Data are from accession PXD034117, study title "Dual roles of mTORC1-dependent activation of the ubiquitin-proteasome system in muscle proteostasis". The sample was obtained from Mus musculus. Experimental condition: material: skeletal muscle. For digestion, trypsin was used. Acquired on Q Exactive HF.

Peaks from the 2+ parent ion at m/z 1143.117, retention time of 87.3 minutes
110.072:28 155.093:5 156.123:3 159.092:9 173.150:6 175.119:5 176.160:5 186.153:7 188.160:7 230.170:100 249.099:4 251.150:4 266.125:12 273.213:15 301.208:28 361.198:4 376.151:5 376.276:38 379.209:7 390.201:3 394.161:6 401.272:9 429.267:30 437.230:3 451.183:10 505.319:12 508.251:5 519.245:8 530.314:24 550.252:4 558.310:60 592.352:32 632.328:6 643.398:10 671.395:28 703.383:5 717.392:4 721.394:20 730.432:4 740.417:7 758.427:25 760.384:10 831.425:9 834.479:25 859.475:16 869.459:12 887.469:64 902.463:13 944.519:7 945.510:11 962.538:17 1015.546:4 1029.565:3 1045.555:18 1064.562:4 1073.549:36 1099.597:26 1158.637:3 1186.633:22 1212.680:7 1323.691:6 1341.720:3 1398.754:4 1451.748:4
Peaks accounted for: Imm-H 110.072, Imm-W 159.092, whole tag 230.170, int IH 251.150, int HQ 266.125, a1 273.213, b1 301.208, y1 376.276, int IHQ 379.209, a2 401.272, b2 429.267, int WIH 437.230, y2 505.319, int HQLE 508.251, a3 530.314, b3 558.310, y3 592.352, a4 643.398, b4 671.395, y4-H2O 703.383, y4 721.394, a5 730.432, b5-H2O 740.417, b5 758.427, y5 834.479, a6 859.475, b6-H2O 869.459, b6 887.469, y6-H2O 944.519, y6-NH3 945.510, y6 962.538, a7 1045.555, b7 1073.549, y7 1099.597, a8 1158.637, b8 1186.633, y8 1212.680, b9 1323.691, y9 1398.754, b10 1451.748
Top hit: (+229.16)-AQELSEWIHQLESEK(+229.16) [very high, 99%]
Intensity explained: 85%; Backbone bonds with an ion: 14 of 14; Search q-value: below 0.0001; Order taken from the database: none